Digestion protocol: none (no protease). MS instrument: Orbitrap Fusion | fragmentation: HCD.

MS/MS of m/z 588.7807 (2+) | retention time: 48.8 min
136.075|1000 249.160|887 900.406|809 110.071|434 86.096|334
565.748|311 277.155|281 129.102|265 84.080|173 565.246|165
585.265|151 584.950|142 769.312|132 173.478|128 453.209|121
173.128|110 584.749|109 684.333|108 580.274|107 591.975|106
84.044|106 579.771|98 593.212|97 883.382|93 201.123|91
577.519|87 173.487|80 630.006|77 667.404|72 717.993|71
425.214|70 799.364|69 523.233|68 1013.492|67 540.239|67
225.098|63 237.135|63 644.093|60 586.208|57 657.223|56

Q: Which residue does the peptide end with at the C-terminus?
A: L/I (leucine or isoleucine).

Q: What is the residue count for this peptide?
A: Its length is 10 residues.

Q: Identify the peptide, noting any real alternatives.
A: YITDVHSNDL, confident

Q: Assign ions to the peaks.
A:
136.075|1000 [imm(Y)] 249.160|887 [a2+] 900.406|809 [y8+] 110.071|434 [imm(H)] 86.096|334 [imm(L/I)]
565.748|311 [n/a] 277.155|281 [b2+] 129.102|265 [n/a] 84.080|173 [n/a] 565.246|165 [n/a]
585.265|151 [y5+] 584.950|142 [n/a] 769.312|132 [n/a] 173.478|128 [n/a] 453.209|121 [int(TDVH)]
173.128|110 [n/a] 584.749|109 [n/a] 684.333|108 [y6+] 580.274|107 [precursor-NH3++] 591.975|106 [n/a]
84.044|106 [n/a] 579.771|98 [precursor-H2O++] 593.212|97 [n/a] 883.382|93 [y8-NH3+] 201.123|91 [n/a]
577.519|87 [n/a] 173.487|80 [n/a] 630.006|77 [n/a] 667.404|72 [n/a] 717.993|71 [n/a]
425.214|70 [n/a] 799.364|69 [y7+] 523.233|68 [b9++] 1013.492|67 [y9+] 540.239|67 [n/a]
225.098|63 [int(HS)] 237.135|63 [int(VH)] 644.093|60 [n/a] 586.208|57 [n/a] 657.223|56 [n/a]